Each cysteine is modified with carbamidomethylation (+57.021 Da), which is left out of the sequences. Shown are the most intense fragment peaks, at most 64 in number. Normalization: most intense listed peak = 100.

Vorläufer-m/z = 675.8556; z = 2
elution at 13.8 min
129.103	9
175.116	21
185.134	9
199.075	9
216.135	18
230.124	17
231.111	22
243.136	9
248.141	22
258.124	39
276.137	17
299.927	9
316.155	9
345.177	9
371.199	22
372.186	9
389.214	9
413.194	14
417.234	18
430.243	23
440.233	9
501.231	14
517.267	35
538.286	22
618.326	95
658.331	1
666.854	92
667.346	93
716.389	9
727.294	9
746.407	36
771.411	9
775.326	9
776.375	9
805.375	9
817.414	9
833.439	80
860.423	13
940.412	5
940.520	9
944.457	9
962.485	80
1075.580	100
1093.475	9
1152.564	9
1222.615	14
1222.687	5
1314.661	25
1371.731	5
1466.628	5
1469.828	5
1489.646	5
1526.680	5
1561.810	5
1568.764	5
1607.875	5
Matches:
  QFLESKTSPSAR (98%)
Modifications: none
Formula: C58H95N17O20
Calculated monoisotopic mass: 1349.6939 Da
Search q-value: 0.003
Residues the ladder does not order: P9-A11
What each peak is:
  1075.580 y_10
  618.326 y_6
  667.346 parent-NH3^2+
  666.854 parent-H2O^2+
  833.439 y_8
  962.485 y_9
  258.124 b_2-H2O
  746.407 y_7
  517.267 y_5
  430.243 y_4
  248.141 a_2
  371.199 b_3-H2O
  538.286 y_10^2+
  175.116 y_1
  216.135 int. SK
  417.234 y_8^2+
  276.137 b_2
  501.231 b_4-NH3
  1222.615 y_11
  316.155 y_3-NH3
  345.177 int. ESK
  372.186 b_3-NH3
  389.214 b_3
  817.414 b_7-NH3
  944.457 y_9-H2O

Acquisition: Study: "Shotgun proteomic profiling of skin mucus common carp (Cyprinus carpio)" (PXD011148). Organism of origin: Cyprinus carpio. Experimental condition: material: skin mucus; treatment: Ichthyophthirius multifiliis exposure by cohabitation; time: 9 days post-exposure; group: exposed 9 days. The digest was prepared with trypsin. The spectra were recorded on TripleTOF 5600.